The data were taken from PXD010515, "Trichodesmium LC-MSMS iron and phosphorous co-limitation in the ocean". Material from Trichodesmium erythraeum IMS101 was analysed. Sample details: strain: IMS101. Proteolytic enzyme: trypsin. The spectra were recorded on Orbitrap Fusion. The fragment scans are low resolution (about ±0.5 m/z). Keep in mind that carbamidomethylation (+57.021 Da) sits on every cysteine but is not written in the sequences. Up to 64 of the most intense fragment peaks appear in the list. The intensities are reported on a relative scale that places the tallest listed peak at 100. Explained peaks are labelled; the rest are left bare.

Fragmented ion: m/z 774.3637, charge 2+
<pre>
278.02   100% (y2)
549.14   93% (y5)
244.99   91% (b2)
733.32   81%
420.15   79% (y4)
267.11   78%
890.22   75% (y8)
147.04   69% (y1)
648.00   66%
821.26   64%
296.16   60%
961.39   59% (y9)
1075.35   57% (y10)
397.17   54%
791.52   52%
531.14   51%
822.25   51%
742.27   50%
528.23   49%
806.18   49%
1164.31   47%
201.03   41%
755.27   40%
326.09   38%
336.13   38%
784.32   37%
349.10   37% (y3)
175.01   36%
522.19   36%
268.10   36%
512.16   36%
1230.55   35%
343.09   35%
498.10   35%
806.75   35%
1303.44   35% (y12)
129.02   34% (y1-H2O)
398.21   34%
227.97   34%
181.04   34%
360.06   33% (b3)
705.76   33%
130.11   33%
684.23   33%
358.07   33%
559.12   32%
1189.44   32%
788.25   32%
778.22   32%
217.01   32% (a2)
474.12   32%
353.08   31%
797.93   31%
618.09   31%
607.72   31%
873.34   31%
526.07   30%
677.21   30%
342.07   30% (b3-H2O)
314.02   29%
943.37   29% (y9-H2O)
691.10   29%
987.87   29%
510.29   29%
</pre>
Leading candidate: M[+15.9949]PDLNANNIEAAMK
How sure: confident, 99%
Next best: none in contention
Error: +0.6 ppm
Explained intensity: 30%
Protein's organism: Trichodesmium erythraeum
Measured neutral mass: 1546.713 Da
Residues the ladder does not order: M1-P2, N7-I9